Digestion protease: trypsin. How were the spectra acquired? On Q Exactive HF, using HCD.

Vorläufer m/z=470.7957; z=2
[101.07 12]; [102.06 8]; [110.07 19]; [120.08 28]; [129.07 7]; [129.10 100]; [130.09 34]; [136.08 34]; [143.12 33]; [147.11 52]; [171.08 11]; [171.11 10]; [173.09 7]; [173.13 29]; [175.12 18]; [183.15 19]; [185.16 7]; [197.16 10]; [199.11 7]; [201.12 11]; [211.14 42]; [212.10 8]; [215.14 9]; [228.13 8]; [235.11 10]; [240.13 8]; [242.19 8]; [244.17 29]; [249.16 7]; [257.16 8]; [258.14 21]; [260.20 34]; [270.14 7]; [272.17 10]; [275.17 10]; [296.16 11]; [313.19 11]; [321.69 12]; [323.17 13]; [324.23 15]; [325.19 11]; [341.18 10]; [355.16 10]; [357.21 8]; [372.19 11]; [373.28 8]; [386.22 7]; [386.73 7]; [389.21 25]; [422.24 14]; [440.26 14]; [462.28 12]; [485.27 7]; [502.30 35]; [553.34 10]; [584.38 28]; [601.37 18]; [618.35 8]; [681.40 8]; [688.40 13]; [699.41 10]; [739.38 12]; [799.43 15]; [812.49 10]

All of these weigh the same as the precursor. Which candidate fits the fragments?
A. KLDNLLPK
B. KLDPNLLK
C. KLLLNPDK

Answer: B
Matched b and y ions by option: 7 for A, 10 for B and 4 for C.

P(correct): 0.99
Peaks accounted for: {"y1-H2O": 129.10, "y1": 147.11, "y1-NH3": 130.09, "y2": 260.20, "y4^2": 244.17, "y5": 584.38, "prec-NH3^2": 462.28, "PNL internal": 325.19, "y7": 812.49, "y6": 699.41, "y3": 373.28, "b2": 242.19, "b3": 357.21, "b6": 681.40}